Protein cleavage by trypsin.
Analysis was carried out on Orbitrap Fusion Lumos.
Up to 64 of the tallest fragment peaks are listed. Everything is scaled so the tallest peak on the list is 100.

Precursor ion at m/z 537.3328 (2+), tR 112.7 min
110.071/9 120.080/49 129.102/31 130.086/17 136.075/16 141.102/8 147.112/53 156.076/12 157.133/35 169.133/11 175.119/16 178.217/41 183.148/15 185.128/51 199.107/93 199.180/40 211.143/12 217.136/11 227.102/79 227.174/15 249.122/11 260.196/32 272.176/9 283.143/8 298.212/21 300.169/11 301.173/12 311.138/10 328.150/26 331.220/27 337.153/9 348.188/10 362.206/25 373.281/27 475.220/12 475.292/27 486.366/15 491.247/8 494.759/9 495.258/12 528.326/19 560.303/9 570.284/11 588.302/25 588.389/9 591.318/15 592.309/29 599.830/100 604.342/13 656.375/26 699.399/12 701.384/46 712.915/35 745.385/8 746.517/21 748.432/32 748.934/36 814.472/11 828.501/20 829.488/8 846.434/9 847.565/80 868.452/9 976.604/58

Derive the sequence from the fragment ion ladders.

The 2+ precursor at m/z 537.3328 corresponds to a neutral mass of 1072.651 Da.

Here is the y series, read from the C-terminus and starting from water plus a proton (19.018):
y1 147.112: +128.094 = K
y2 260.196: +113.084 = L/I
y3 373.281: +113.085 = L/I
y4 486.366: +113.085 = L/I
y6 746.517: +260.151 = a gap consistent with F + L/I
y7 847.565: +101.048 = T
y8 976.604: +129.039 = E
The whole peptide (MH+) lies 97.05 above the last y ion, matching P

b-ion series, N-terminus onward, starting at 1.007 (a proton):
b2 227.102: +226.095 = a gap consistent with E + P
b3 328.150: +101.048 = T
b4 475.220: +147.070 = F
b5 588.302: +113.082 = L/I
b6 701.384: +113.082 = L/I
b7 814.472: +113.088 = L/I
Remaining mass between the last b ion and MH+ - H2O: 241.18 = a gap consistent with K + L/I

It matches PETFLIIIK, which is 1072.653 Da by calculation. The mass differences alone cannot distinguish L from I.

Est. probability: 99%
Labelled peaks: 147.112 -> y1+ +K | 260.196 -> y2+ +I | 373.281 -> y3+ +I | 486.366 -> y4+ +I | 746.517 -> y6+ +FL | 847.565 -> y7+ +T | 976.604 -> y8+ +E | 227.102 -> b2+ +PE | 328.150 -> b3+ +T | 475.220 -> b4+ +F | 588.302 -> b5+ +L | 701.384 -> b6+ +I | 814.472 -> b7+ +I | 129.102 -> y1-H2O+ | 130.086 -> y1-NH3+ | 199.107 -> a2+ | 528.326 -> precursor-H2O++ | 199.180 -> internal LI-CO | 227.174 -> internal LI | 249.122 -> internal TF | 362.206 -> internal TFL | 475.292 -> internal TFLI | 491.247 -> internal ETFL | 120.080 -> imm(F)